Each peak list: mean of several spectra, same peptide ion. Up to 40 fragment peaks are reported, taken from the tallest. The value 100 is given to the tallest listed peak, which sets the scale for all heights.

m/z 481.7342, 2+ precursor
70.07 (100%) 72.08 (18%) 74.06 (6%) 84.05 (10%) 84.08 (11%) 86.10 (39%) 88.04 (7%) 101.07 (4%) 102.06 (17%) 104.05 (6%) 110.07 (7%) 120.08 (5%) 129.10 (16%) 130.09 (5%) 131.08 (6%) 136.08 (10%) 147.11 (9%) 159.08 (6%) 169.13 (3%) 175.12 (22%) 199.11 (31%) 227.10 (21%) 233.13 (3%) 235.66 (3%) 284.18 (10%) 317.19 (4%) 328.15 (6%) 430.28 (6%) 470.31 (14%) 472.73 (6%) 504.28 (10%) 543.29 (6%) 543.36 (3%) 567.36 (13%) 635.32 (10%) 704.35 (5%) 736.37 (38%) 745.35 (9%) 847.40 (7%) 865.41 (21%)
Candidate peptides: {"PETMSIER": "99%"}
Mods: none; Chemical formula: C39H67N11O15S; Matched intensity: 65%; From protein: Cysteine synthase A (cysK, P0ABK5); Protein positions: 93-100; Species: Escherichia coli; Order taken from the database: S5-E7
Peak identities: imm(P) 70.07 | imm(T) 74.06 | imm(E-H2O) 84.05 | imm(L/I) 86.10 | imm(E) 102.06 | imm(M) 104.05 | y1 175.12 | a2 199.11 | b2 227.10 | b3 328.15 | precursor-H2O^2 472.73 | y4 504.28 | y5 635.32 | y6 736.37 | y7-H2O 847.40 | y7 865.41

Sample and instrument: Sample origin: Escherichia coli. The experiment used HCD for fragmentation.